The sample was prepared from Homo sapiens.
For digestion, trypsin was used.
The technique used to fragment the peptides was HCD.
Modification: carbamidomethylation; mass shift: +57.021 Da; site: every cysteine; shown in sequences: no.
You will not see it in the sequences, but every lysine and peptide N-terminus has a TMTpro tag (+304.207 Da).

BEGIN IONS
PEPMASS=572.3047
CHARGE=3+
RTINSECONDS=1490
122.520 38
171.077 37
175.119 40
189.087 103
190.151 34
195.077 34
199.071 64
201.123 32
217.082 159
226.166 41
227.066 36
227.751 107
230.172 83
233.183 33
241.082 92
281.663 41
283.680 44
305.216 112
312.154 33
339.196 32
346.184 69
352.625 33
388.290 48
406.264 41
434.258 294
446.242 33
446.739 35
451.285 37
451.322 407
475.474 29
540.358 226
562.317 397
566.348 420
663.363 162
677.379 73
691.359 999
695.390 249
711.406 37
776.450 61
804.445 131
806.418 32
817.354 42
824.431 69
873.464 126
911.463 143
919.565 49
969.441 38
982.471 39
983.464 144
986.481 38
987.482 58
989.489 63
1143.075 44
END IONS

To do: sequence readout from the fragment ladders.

Precursor at m/z 572.3047 and 3+, hence neutral mass 1713.892 Da.

y-ion ladder, read starting at the C-terminus, from H2O plus a proton (19.018):
y1 451.322: +432.304 = K(+304.21)
y2 566.348: +115.026 = D
y3 695.390: +129.042 = E
y4 824.431: +129.041 = E
y5 911.463: +87.032 = S
MH+ minus the last y ion: 803.44 = a stretch of undetermined residues

Start at 1.007 (a proton) and follow the b series from the N-terminus:
b1 434.258: +433.251 = E with the terminal +304.21
b2 562.317: +128.059 = Q
b3 691.359: +129.042 = E
b4 804.445: +113.086 = L/I

The matched sequence, EQELSEEDK, has a theoretical mass of 1713.892 Da. Note that the steps do not separate L from I.

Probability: 0.99
Assignments: b3 = 691.359; y2 = 566.348; y1 = 451.322; b2 = 562.317; b1 = 434.258; y3 = 695.390; a3 = 663.363; int(SE) = 217.082; y5 = 911.463; b4 = 804.445; b5-H2O = 873.464; whole tag = 305.216; int(SE-CO) = 189.087; y3-H2O = 677.379; y4 = 824.431; int(SE-H2O) = 199.071; a4 = 776.450; y2 2+ = 283.680; a1 = 406.264; y1 2+ = 226.166; int(LS) = 201.123; y3-H2O 2+ = 339.196; y4-H2O = 806.418